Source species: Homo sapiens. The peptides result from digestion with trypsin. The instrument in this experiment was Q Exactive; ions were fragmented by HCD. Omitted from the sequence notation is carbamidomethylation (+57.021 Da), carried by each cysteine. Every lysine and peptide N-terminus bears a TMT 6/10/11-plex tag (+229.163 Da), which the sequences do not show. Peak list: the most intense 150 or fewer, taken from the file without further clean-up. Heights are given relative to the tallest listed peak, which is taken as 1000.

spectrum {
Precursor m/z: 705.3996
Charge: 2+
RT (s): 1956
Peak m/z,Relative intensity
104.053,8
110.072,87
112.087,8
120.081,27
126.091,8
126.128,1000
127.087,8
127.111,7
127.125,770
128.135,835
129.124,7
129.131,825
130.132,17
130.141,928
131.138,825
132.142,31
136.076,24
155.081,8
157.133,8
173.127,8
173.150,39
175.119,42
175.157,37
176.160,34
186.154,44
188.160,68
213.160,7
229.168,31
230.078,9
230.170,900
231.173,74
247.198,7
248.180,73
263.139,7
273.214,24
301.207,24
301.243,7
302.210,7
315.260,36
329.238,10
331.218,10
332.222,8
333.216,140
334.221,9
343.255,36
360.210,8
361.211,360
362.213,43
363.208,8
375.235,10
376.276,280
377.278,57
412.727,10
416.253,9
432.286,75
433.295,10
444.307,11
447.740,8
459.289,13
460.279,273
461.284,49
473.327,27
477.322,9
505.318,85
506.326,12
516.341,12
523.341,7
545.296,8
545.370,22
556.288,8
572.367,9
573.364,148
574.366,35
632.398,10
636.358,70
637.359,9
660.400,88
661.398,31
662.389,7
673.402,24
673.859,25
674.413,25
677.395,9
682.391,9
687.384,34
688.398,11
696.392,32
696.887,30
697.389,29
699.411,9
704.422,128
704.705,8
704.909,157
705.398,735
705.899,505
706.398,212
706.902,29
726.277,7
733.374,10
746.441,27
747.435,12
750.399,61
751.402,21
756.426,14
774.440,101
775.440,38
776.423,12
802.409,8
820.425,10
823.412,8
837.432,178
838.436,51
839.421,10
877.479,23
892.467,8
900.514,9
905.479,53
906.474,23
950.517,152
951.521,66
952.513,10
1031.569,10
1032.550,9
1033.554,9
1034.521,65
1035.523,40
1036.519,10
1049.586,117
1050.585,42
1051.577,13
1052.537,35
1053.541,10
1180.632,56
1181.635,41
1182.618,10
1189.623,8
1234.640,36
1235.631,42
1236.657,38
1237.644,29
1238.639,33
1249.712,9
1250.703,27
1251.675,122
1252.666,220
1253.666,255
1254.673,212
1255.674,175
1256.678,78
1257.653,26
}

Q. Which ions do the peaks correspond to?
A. {"126.128": "reporter ion", "130.141": "reporter ion", "230.170": "cleaved tag", "128.135": "reporter ion", "129.131": "reporter ion", "131.138": "reporter ion", "127.125": "reporter ion", "705.398": "parent++", "705.899": "parent++ isotope", "361.211": "b(1)+", "376.276": "y(1)+", "460.279": "b(2)+", "706.398": "parent++ 2nd isotope", "837.432": "y(5)+", "950.517": "y(6)+", "573.364": "b(3)+", "333.216": "a(1)+", "1049.586": "y(7)+", "774.440": "b(5)+", "660.400": "b(4)+", "505.318": "y(2)+", "432.286": "a(2)+", "231.173": "cleaved tag isotope", "636.358": "y(3)+", "951.521": "y(6)+ isotope", "1034.521": "b(7)+", "750.399": "y(4)+", "377.278": "y(1)+ isotope", "905.479": "b(6)+", "838.436": "y(5)+ isotope", "461.284": "b(2)+ isotope", "362.213": "b(1)+ isotope", "1050.585": "y(7)+ isotope", "1035.523": "b(7)+ isotope", "775.440": "b(5)+ isotope", "574.366": "b(3)+ isotope", "696.392": "parent-H2O++", "132.142": "reporter ion isotope", "661.398": "b(4)+ isotope", "706.902": "parent++ 3rd isotope", "746.441": "a(5)+", "877.479": "a(6)+", "906.474": "b(6)+ isotope", "545.370": "a(3)+", "751.402": "y(4)+ isotope", "130.132": "reporter ion", "756.426": "b(5)-H2O+", "506.326": "y(2)+ isotope", "1031.569": "y(7)-H2O+", "1036.519": "b(7)+ 2nd isotope", "632.398": "a(4)+", "733.374": "y(4)-NH3+", "334.221": "a(1)+ isotope", "637.359": "y(3)+ isotope", "104.053": "immonium M", "129.124": "reporter ion", "213.160": "internal VL"}

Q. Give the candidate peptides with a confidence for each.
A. MVLSNMEK
Confidence: very strong
Lower-ranked matches: none

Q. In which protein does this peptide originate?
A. Inositol monophosphatase 1 (IMPA1, P29218), residues 174 to 181.

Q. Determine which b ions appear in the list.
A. b1, b2, b3, b4, b5, b6 and b7.

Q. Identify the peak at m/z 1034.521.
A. m/z 1034.521, ion b(7)+, the first 7 residues (MVLSNME), charge 1+.

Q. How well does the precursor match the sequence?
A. We calculate m/z 705.3985, so the error is +1.6 ppm.